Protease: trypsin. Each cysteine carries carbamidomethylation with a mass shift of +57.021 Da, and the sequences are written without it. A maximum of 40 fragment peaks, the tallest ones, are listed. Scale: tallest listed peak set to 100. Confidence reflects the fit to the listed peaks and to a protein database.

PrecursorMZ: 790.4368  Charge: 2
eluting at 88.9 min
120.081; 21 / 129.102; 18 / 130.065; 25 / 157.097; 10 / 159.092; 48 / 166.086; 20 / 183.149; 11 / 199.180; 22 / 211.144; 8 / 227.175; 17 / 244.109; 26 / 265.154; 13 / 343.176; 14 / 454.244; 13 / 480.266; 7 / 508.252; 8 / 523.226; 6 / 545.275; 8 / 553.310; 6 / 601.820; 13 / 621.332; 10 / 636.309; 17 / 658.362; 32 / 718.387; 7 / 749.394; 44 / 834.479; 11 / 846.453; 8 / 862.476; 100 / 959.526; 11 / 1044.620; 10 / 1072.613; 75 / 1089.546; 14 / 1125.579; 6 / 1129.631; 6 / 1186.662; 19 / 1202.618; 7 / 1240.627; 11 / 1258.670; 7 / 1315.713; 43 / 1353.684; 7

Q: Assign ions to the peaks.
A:
| m/z | ion |
|---|---|
| 166.086 | y1 +F |
| 265.154 | y2 +V |
| 508.252 | y4 +WG |
| 718.387 | y6 +PI |
| 1353.684 | y12 |
| 227.175 | b2 +II |
| 621.332 | b6 |
| 749.394 | b7 +Q |
| 862.476 | b8 +L |
| 959.526 | b9 +P |
| 480.266 | b9++ |
| 1072.613 | b10 +I |
| 1315.713 | b12 +WG |
| 658.362 | b12++ |
| 199.180 | a2 |
| 834.479 | a8 |
| 1044.620 | a10 |
| 129.102 | int(GV-CO) |
| 157.097 | int(GV) |
| 183.149 | int(LP-CO) |
| 211.144 | int(LP) |
| 244.109 | int(WG) |
| 343.176 | int(WGV) |
| 454.244 | int(PIWG) |
| 553.310 | int(PIWGV) |
| 120.081 | F immonium |
| 159.092 | W immonium |

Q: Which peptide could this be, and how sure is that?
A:
1. IIAGEHQLPIWGVF [99%]

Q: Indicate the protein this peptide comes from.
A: NmrA-like domain-containing protein (SMACR_07756, A0A8S8ZQV8), residues 85 to 98.

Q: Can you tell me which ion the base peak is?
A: It is b8 at m/z 862.476: the first 8 residues (IIAGEHQL), charge 1+.